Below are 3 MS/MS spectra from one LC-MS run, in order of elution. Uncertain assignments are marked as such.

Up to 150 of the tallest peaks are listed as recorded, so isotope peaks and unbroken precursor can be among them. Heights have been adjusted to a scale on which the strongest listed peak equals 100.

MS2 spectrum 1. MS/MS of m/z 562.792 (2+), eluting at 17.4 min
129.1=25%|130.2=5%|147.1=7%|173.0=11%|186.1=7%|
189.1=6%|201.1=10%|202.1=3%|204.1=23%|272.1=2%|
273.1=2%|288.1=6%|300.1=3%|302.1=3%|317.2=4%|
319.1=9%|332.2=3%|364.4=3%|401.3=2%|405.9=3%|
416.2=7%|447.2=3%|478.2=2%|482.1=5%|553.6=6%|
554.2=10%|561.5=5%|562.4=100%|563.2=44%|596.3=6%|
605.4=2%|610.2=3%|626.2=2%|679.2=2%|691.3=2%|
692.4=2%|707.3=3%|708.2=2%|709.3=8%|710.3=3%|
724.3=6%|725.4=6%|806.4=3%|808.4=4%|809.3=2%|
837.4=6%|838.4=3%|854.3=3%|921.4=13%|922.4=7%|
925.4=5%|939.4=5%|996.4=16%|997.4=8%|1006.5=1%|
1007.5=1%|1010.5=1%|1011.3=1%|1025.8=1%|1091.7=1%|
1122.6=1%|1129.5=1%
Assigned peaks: y1-H2O (129.1), y2 (204.1), y9 (996.4), b8 (921.4), prec-H2O++ (554.2), y3 (319.1), y6 (709.3), y9 isotope (997.4), b4 (416.2), y1 (147.1), b2 (186.1), y5 (596.3), y4 (482.1), y8 (939.4), b3 (317.2), y7 (808.4), y3-NH3 (302.1), b3-NH3 (300.1), b7 (806.4), y6 isotope (710.3), y7 isotope (809.3), y6-H2O (691.3), b6-NH3 (626.2)
Best hit: KGMVLNYN(deam)GK
ID confidence: confident

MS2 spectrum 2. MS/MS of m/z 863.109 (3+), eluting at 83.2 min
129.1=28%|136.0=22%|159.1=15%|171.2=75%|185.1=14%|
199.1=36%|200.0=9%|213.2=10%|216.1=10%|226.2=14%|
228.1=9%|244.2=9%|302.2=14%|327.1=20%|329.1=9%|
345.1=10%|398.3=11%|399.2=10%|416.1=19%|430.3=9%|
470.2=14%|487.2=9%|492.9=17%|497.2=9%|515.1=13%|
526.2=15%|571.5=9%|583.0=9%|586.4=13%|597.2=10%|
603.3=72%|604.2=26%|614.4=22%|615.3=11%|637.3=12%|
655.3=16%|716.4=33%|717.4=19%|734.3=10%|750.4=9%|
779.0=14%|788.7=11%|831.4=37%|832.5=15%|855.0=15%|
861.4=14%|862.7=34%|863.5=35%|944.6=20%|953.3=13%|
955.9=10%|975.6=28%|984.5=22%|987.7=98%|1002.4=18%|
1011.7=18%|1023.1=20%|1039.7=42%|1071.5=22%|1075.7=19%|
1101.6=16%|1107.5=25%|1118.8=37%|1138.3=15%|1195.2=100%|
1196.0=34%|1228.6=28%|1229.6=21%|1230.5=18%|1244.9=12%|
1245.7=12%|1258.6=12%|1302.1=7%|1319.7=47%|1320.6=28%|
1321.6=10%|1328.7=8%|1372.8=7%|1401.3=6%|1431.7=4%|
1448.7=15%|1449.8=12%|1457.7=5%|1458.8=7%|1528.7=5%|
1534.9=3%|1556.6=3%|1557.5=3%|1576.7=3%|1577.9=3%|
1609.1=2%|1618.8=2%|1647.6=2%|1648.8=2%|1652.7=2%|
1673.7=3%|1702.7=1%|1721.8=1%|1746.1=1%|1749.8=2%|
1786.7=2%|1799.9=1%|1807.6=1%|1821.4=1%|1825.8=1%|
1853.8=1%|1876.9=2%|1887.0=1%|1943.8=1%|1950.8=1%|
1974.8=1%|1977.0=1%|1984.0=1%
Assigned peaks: y21++ (1195.2), y17++ (987.7), a2 (171.2), y5 (603.3), y11 (1319.7), y7 (831.4), b2 (199.1), y6 (716.4), y11 isotope (1320.6), y5 isotope (604.2), y9 (1107.5), immonium Y (136.0), y18++ (1023.1), y8 (944.6), y6 isotope (717.4), b5-NH3 or y13+++ (526.2), y7 isotope (832.5), y12 (1448.7), y5++ (302.2), y12 isotope (1449.8), y22++ (1244.9), y13++ (788.7), b6-NH3 (597.2), y12-NH3 (1431.7), y13 (1576.7), y13 isotope (1577.9), y16 (1876.9)
Best hit: VVN(deam)DNAPQTAKEPDYLDIPAFLR
ID confidence: tentative
Could also be: VVNDN(deam)APQTAKEPDYLDIPAFLR (tentative)
The peaks do not settle the modification site.

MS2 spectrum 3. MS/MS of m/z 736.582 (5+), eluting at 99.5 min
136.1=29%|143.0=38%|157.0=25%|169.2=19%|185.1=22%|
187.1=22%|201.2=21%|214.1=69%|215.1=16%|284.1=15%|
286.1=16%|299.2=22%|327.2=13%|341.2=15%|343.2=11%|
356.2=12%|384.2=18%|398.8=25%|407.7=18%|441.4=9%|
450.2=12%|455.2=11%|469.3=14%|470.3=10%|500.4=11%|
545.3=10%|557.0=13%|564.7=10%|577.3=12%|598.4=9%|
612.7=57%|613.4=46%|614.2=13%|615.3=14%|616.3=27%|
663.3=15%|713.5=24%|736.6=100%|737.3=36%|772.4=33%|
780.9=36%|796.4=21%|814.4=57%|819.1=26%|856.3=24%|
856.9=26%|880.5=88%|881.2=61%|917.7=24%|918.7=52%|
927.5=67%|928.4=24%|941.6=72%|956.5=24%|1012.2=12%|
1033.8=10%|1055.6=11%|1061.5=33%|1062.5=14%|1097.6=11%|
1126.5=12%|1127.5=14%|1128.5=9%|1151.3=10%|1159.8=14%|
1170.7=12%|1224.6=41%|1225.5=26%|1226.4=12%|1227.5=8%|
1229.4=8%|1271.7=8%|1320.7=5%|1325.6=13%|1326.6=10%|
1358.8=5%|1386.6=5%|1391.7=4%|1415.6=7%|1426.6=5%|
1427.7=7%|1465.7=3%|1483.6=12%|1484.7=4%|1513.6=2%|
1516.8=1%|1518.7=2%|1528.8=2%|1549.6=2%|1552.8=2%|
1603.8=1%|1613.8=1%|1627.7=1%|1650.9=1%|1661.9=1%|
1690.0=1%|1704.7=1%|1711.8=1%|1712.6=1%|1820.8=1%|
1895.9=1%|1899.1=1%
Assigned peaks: y24+++ (880.5), b9 (927.5), b8 (814.4), y11++ (612.7), y11 (1224.6), y21+++ (780.9), y11 isotope (1225.5), y1-H2O (157.0), b7 (713.5), b2 (187.1), b8-H2O (796.4), b2-H2O (169.2), b8++ (407.7), b22++ (1159.8), y10 (1127.5), y21++ (1170.7), b15 or y27++ (1483.6), b11 (1097.6), b3 (343.2), y4 (545.3), b6 (598.4), y10 isotope (1128.5), b14 (1426.6), b15-H2O (1465.7)
Best hit: VSRPSADTIIGELSGMAK(ac)DFLSHPGGIAHFEQLR
ID confidence: leaning

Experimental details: Enzyme used for proteolysis: trypsin. Acquired on Orbitrap Fusion with HCD. The fragment scans are low resolution (about ±0.5 m/z).